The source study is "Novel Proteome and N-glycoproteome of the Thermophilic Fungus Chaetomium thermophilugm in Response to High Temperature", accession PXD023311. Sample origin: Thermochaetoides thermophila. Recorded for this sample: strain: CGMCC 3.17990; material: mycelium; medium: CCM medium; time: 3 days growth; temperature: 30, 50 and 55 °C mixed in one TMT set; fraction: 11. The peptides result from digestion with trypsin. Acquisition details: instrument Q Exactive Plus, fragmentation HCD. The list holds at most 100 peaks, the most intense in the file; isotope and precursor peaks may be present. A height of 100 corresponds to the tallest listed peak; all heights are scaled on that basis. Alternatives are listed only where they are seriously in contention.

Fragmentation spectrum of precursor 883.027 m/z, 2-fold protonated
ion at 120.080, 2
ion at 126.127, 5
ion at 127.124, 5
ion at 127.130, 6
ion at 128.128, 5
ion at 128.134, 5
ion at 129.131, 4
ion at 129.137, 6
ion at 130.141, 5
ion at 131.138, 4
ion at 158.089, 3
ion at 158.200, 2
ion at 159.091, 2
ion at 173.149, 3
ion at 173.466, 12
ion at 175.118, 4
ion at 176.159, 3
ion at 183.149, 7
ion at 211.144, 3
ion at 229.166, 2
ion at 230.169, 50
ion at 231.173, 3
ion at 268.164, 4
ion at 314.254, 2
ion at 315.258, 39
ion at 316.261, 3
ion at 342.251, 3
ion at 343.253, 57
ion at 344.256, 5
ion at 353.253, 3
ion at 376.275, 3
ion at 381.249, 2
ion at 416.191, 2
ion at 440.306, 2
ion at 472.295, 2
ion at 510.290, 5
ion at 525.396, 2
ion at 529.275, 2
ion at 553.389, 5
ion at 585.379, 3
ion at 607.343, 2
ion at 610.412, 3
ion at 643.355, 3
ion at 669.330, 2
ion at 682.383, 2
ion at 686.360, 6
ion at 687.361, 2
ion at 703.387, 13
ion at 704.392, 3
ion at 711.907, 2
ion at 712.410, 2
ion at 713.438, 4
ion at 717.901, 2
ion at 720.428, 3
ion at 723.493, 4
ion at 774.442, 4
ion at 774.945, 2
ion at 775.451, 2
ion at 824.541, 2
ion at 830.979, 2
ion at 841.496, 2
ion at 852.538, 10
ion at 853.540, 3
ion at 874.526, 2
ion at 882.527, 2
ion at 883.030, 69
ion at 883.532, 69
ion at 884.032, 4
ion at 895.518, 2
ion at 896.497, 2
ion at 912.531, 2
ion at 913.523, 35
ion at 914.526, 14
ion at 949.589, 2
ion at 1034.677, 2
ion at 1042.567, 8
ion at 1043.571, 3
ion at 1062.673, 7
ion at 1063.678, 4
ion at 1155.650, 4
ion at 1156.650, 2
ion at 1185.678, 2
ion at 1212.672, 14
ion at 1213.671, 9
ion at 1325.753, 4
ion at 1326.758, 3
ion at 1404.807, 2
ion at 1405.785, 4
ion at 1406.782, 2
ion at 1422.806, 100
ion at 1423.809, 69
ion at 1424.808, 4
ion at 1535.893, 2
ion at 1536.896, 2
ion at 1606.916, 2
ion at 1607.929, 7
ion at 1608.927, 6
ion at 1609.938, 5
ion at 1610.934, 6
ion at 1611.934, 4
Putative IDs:
1) [+229.1629]-IPIGLEPIPGFNLR, 99%
PTMs: a TMT 6/10/11-plex tag on the N-terminus | Theoretical neutral mass: 1764.0501 Da | Cleavages seen: 9 of 13 | Protein match: K Homology domain-containing protein (CTHT_0008720, G0S047) | Residues: 245-258
Fragment matches: Imm-F = 120.080; reporter = 126.127; reporter = 127.124; reporter = 127.130; reporter = 128.128; reporter = 128.134; reporter = 129.131; reporter = 129.137; reporter = 130.141; reporter = 131.138; y1 = 175.118; int(PI-CO) = 183.149; int(PI) = 211.144; tag ion = 230.169; tag ion M+1 = 231.173; int(PIG) = 268.164; a1 = 315.258; a1 M+1 = 316.261; b1 = 343.253; b1 M+1 = 344.256; int(PIGL) = 381.249; int(PGFN) = 416.191; b2 = 440.306; int(PIGLE) = 510.290; a3 = 525.396; int(PGFNL) = 529.275; b3 = 553.389; int(PIGLEP) = 607.343; b4 = 610.412; y6-NH3 = 686.360; y6-NH3 M+1 = 687.361; y6 = 703.387; y6 M+1 = 704.392; y13 2+ = 711.907; y13 2+ M+1 = 712.410; b5 = 723.493; a6 = 824.541; b6 = 852.538; b6 M+1 = 853.540; parent 2+ = 883.030; parent 2+ M+1 = 883.532; parent 2+ M+2 = 884.032; y8-NH3 = 896.497; y8 = 913.523; y8 M+1 = 914.526; b7 = 949.589; a8 = 1034.677; y9 = 1042.567; y9 M+1 = 1043.571; b8 = 1062.673; b8 M+1 = 1063.678; y10 = 1155.650; y10 M+1 = 1156.650; y11 = 1212.672; y11 M+1 = 1213.671; y12 = 1325.753; y12 M+1 = 1326.758; y13-H2O = 1404.807; y13-NH3 = 1405.785; y13-NH3 M+1 = 1406.782; y13 = 1422.806; y13 M+1 = 1423.809; y13 M+2 = 1424.808